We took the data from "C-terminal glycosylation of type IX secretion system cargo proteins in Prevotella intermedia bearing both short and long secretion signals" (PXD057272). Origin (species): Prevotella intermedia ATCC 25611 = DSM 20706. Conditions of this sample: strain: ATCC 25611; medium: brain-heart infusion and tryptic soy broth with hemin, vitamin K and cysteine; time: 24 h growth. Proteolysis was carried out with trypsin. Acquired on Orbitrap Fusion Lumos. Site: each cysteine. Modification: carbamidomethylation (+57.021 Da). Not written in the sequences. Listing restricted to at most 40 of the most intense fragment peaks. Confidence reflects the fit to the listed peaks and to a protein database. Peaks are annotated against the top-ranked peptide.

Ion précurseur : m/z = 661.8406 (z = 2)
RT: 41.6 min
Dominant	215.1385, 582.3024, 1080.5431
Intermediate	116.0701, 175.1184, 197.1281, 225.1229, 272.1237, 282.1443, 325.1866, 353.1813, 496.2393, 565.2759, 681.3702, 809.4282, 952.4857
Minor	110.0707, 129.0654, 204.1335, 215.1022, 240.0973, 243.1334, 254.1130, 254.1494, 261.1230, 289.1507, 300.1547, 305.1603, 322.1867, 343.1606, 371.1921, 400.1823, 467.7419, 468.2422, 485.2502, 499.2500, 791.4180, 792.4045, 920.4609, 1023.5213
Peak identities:
y1 175.1184
y2 322.1867
y3 485.2502
y4 582.3024
y5 681.3702
y6 809.4282
y7 952.4857
y8 1023.5213
y9 1080.5431
b2 243.1334
b3 300.1547
b4 371.1921
y2-NH3 305.1603
y4-NH3 565.2759
y6-NH3 792.4045
y7-H2O++ 467.7419
b2-H2O 225.1229
b3-H2O 282.1443
b4-H2O 353.1813
b5-H2O 496.2393
a2 215.1385
int. GA 129.0654
int. VP 197.1281
int. AE[Methyl] 215.1022
int. E[Methyl]Q-H2O 254.1130
int. PY 261.1230
int. E[Methyl]Q 272.1237
int. QVP 325.1866
int. AE[Methyl]Q 343.1606
int. GAE[Methyl]Q 400.1823
int. E[Methyl]QVP 468.2422
Leading candidate: EIGAE[Methyl]QVPYFR
Reliability: highly likely, 90%
Other contenders: none close
Modifications: methylation on E5 | Elemental formula: C61H91N15O18 | Precursor error: -0.0 ppm | Bond coverage: 9 of 10 | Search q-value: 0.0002 | Order not shown by the fragments: E1-I2